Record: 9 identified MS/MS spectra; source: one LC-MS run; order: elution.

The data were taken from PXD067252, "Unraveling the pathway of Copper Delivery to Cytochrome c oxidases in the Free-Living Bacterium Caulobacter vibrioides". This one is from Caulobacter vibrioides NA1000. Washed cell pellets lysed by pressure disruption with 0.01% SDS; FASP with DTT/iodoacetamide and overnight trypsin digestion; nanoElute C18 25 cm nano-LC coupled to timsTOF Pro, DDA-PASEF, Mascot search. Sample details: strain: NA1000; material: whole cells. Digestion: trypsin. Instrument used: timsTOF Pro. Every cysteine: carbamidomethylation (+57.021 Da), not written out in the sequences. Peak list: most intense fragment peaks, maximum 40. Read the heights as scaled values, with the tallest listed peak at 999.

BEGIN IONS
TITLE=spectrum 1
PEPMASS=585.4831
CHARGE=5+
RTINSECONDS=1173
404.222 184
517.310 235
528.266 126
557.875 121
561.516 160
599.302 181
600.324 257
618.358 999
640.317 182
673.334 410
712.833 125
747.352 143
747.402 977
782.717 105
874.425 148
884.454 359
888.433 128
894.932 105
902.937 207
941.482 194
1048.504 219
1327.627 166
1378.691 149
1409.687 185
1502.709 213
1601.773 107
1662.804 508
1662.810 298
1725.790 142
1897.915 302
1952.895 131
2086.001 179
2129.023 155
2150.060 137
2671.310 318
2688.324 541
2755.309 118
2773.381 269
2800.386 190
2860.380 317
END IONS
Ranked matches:
- SM[Oxidation]NNVGRPTRPEAANDAANGHETLTGAR [probable]
Matched peaks: 404.222: y4, 517.310: y5, 618.358: y6, 747.402: y7, 884.454: y8, 941.482: y9, 528.266: y10^2+, 599.302: y12^2+, 2671.310: y26-H2O, 1662.804: b16-CH4SO

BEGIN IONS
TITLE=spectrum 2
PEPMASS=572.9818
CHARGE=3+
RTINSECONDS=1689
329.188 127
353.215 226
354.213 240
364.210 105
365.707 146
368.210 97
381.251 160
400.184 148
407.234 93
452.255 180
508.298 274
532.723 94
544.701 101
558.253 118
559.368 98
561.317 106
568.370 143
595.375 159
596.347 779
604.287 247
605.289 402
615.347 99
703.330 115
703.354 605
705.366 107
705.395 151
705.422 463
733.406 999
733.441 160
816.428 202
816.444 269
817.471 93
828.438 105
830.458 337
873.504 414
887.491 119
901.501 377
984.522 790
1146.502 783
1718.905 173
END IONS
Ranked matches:
- ATGRPIHPAIVWQDR [probable]
Matched peaks: 604.287: y4, 703.354: y5, 816.428: y6, 984.522: y8, 596.347: b6, 733.406: b7, 830.458: b8, 901.501: b9, 400.184: y3-H2O, 368.210: b4-H2O, 705.395: b13-H2O^2+, 873.504: a9

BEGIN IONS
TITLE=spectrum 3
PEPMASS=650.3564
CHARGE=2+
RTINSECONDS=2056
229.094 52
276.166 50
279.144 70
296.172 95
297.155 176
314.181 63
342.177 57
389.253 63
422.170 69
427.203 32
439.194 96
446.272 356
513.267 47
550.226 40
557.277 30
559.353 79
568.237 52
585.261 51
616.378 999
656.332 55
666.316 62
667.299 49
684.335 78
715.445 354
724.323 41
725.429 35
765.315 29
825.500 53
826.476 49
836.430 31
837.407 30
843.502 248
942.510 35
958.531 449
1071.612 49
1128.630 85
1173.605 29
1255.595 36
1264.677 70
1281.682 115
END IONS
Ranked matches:
- GNGIDQVGIGLTR [secure]
Matched peaks: 276.166: y2, 389.253: y3, 446.272: y4, 559.353: y5, 616.378: y6, 715.445: y7, 843.502: y8, 958.531: y9, 1071.612: y10, 1128.630: y11, 229.094: b3, 342.177: b4, 585.261: b6, 684.335: b7, 825.500: y8-H2O, 826.476: y8-NH3, 439.194: b5-H2O, 568.237: b6-NH3, 666.316: b7-H2O, 667.299: b7-NH3, 724.323: b8-NH3, 836.430: b9-H2O, 837.407: b9-NH3, 314.181: a4, 656.332: a7

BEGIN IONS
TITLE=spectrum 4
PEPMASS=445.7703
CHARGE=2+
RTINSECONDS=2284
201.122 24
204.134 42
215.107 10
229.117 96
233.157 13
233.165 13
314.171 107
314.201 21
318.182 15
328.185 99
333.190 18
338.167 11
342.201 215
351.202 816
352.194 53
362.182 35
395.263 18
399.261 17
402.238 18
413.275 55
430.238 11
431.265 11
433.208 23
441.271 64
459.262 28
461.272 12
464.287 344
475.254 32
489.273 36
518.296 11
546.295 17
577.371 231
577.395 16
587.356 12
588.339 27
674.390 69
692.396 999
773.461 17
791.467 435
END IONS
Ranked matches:
- VVDLIFGK [secure]
Matched peaks: 204.134: y2, 351.202: y3, 464.287: y4, 577.371: y5, 692.396: y6, 791.467: y7, 314.171: b3, 333.190: y3-H2O, 674.390: y6-H2O, 773.461: y7-H2O, 201.122: internal-DL-CO, 229.117: internal-DL, 318.182: internal-IFG, 328.185: internal-VDL, 342.201: internal-DLI, 431.265: internal-LIFG, 441.271: internal-VDLI, 489.273: internal-DLIF

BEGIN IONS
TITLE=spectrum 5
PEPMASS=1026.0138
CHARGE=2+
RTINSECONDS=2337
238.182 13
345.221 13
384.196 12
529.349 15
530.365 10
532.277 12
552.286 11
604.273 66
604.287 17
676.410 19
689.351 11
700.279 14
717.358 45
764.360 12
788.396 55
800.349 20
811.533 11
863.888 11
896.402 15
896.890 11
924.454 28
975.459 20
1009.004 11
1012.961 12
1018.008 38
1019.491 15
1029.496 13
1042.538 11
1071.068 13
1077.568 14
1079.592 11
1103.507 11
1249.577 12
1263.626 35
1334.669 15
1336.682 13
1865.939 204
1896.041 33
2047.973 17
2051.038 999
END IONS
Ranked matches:
- GQPTGYIAGEEGSGAFIAGLR [probable]
Matched peaks: 345.221: y3, 529.349: y5, 676.410: y6, 1077.568: y11, 1263.626: y13, 1334.669: y14, 1865.939: y19, 604.273: b6, 717.358: b7, 788.396: b8, 1103.507: b11, 924.454: y19-H2O^2+, 532.277: internal-PTGYI

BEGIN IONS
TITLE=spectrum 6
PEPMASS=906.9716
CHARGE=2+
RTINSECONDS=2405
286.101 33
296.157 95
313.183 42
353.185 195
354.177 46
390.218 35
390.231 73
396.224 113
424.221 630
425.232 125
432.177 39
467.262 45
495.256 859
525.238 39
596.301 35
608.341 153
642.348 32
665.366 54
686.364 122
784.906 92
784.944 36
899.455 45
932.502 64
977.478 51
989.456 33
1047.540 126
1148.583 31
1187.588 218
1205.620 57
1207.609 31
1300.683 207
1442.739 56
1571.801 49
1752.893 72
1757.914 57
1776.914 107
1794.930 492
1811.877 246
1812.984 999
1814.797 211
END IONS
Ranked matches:
- [Gln->pyro-Glu]-QIAGAALGTDGSVDAITAAK [probable]
Matched peaks: 390.231: y4, 932.502: y10, 1047.540: y11, 1148.583: y12, 1205.620: y13, 296.157: b3, 353.185: b4, 424.221: b5, 495.256: b6, 608.341: b7, 665.366: b8, 1187.588: y13-H2O, 1300.683: y14-H2O, 686.364: y15-H2O^2+, 1442.739: y16-H2O, 1571.801: y18-NH3, 396.224: a5, 467.262: a6

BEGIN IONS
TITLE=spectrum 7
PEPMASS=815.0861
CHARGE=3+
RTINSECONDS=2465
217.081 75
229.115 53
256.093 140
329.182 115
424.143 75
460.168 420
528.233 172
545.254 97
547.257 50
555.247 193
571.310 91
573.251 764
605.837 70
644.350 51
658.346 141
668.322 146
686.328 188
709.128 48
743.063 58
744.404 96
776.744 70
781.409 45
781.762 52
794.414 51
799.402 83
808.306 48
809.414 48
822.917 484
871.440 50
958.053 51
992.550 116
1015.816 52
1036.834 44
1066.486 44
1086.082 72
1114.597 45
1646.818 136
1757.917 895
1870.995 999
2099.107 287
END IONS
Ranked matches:
- DTGADIILGNTYHLMLRPSAER [probable]
Matched peaks: 794.414: y13^2+, 822.917: y14^2+, 1757.917: y15, 1870.995: y16, 992.550: y17^2+, 2099.107: y18, 743.063: y20^3+, 776.744: y21^3+, 217.081: b2, 460.168: b5, 573.251: b6, 686.328: b7, 256.093: b3-H2O, 555.247: b6-H2O, 668.322: b7-H2O, 781.409: b8-H2O, 545.254: a6, 809.414: precursor-NH3^3+

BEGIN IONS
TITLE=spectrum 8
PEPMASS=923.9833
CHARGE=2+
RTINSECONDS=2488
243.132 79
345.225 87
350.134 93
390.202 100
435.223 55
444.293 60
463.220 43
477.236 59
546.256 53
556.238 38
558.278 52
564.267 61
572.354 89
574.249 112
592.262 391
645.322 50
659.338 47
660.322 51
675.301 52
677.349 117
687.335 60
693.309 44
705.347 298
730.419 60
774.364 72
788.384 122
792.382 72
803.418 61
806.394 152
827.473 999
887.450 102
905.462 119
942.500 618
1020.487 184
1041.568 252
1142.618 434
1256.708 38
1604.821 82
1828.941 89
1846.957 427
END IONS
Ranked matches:
- LEFSDITVDPGTGAVGLR [secure]
Matched peaks: 345.225: y3, 444.293: y4, 572.354: y6, 730.419: y8, 827.473: y9, 942.500: y10, 1041.568: y11, 1142.618: y12, 1604.821: y16, 243.132: b2, 390.202: b3, 477.236: b4, 592.262: b5, 705.347: b6, 806.394: b7, 905.462: b8, 1020.487: b9, 677.349: y14-NH3^2+, 574.249: b5-H2O, 687.335: b6-H2O, 788.384: b7-H2O, 887.450: b8-H2O, 564.267: a5, 1846.957: precursor, 350.134: internal-FSD, 463.220: internal-FSDI

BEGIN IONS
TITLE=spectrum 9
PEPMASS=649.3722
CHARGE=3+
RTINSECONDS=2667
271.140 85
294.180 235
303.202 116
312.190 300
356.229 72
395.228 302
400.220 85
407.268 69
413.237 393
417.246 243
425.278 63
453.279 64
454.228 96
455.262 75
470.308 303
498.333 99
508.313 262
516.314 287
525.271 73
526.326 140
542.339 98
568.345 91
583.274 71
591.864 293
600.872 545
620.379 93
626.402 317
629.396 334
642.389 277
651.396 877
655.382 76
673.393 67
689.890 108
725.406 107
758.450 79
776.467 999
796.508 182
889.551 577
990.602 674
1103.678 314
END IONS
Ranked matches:
- GAAAILAPEGGLEGLGVPVVR [probable]
Matched peaks: 470.308: y4, 626.402: y6, 796.508: y8, 689.890: y14^2+, 725.406: y15^2+, 271.140: b4, 568.345: b7, 356.229: y3-NH3, 453.279: y4-NH3